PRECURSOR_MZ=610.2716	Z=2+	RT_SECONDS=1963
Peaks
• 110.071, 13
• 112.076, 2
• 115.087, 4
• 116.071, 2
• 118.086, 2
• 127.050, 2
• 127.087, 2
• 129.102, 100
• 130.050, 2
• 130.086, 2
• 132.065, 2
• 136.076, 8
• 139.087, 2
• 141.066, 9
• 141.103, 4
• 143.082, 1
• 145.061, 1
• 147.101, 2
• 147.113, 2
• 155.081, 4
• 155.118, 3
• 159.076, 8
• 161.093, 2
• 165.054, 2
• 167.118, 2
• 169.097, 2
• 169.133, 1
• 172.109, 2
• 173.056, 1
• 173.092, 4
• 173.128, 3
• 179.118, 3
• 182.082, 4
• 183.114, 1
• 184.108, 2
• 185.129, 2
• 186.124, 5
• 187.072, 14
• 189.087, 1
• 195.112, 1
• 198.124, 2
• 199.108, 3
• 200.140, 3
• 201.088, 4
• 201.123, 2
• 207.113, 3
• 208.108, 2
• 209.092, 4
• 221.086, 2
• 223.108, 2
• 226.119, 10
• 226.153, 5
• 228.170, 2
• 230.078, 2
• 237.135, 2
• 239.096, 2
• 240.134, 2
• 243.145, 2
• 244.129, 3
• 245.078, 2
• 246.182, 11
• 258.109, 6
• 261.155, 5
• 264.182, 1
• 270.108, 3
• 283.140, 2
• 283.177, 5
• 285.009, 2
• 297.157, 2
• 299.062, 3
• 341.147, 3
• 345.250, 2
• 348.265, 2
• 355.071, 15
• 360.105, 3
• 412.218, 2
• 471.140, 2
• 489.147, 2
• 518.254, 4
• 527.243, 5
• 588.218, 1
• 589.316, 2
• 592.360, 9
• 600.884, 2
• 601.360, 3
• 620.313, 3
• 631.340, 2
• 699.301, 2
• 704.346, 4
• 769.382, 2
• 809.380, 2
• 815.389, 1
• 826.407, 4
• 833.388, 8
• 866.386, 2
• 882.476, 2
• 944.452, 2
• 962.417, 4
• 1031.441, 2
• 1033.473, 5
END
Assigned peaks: b2 at 187.07, y2 at 246.18, y7 at 833.39, a2 at 159.08, b3 at 258.11, y9 at 1033.47, y6 at 704.35, y3 at 345.25, y2-H2O at 228.17, y5 at 589.32, y1 at 118.09
Top candidate: ADAEEDDEVKV 99%
Modified residues: none
Formula: C49H78N12O24
Theoretical neutral mass: 1218.5252 Da
Precursor mass error: +2.8 ppm
Intensity explained: 15%
Bond coverage: 8 of 10
Protein: Cdc42 effector protein 1 (CDC42EP1, Q00587)
Residues: 381-391
Species: Homo sapiens
Observed mass: 1218.529 Da
Order not shown by the fragments: A1-D2, D7-E8

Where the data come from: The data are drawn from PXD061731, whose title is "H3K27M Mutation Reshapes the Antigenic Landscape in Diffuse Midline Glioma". Organism of origin: Homo sapiens. Experimental condition: strain: BT245; material: cells; genotype: H3K27M knockout (mutant H3F3A allele disrupted); health: diffuse midline glioma, H3K27-altered; treatment: untreated; medium: tumour stem medium; extract: HLA class I immunoprecipitation (W6/32). Enzyme: none (no digestion step). Which instrument and fragmentation? Orbitrap Exploris 480 and HCD.